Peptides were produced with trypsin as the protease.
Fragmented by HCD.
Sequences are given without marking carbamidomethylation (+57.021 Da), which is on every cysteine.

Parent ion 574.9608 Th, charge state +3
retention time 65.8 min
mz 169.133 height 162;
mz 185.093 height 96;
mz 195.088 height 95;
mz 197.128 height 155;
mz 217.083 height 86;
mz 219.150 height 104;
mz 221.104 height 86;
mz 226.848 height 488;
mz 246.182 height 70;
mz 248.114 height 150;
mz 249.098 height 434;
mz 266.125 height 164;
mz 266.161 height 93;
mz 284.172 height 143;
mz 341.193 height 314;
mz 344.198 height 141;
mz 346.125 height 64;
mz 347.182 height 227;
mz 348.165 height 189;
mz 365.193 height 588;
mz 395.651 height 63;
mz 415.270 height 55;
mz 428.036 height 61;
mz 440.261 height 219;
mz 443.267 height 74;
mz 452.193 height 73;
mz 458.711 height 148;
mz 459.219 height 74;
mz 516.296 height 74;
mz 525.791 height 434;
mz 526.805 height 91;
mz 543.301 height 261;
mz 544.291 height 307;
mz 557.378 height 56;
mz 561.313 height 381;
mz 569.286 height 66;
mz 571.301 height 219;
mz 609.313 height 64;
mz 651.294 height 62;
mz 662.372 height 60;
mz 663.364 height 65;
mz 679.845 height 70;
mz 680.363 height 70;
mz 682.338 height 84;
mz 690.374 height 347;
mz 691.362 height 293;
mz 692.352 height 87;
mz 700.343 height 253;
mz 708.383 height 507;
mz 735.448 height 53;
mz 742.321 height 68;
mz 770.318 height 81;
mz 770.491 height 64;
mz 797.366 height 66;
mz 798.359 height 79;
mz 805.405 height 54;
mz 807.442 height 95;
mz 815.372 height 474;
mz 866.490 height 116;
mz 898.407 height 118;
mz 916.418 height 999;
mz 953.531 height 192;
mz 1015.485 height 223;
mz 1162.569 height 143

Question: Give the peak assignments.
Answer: 284.172 -> y2; 341.193 -> y3; 440.261 -> y4; 571.301 -> y5; 700.343 -> y6; 815.372 -> y7; 916.418 -> y8; 458.711 -> y8²⁺; 1015.485 -> y9; 679.845 -> y12²⁺; 266.125 -> b2; 365.193 -> b3; 561.313 -> b5; 708.383 -> b6; 266.161 -> y2-H2O; 682.338 -> y6-H2O; 797.366 -> y7-H2O; 898.407 -> y8-H2O; 248.114 -> b2-H2O; 249.098 -> b2-NH3; 347.182 -> b3-H2O; 348.165 -> b3-NH3; 543.301 -> b5-H2O; 544.291 -> b5-NH3; 690.374 -> b6-H2O; 691.362 -> b6-NH3; 569.286 -> precursor-NH3³⁺; 169.133 -> internal VP-CO; 195.088 -> internal GH; 197.128 -> internal VP; 217.083 -> internal TD; 344.198 -> internal PVF; 346.125 -> internal TDE; 443.267 -> internal VPVF

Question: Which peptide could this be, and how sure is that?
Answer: {"QHVPVFVTDEMVGHK": 0.99}

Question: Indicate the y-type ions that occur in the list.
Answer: y2, y3, y4, y5, y6, y7, y8, y9 and y12.

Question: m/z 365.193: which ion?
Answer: m/z 365.193, ion b3, the first 3 residues (QHV), charge 1+.

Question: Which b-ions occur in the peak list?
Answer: b2, b3, b5 and b6.

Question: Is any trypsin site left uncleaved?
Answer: No.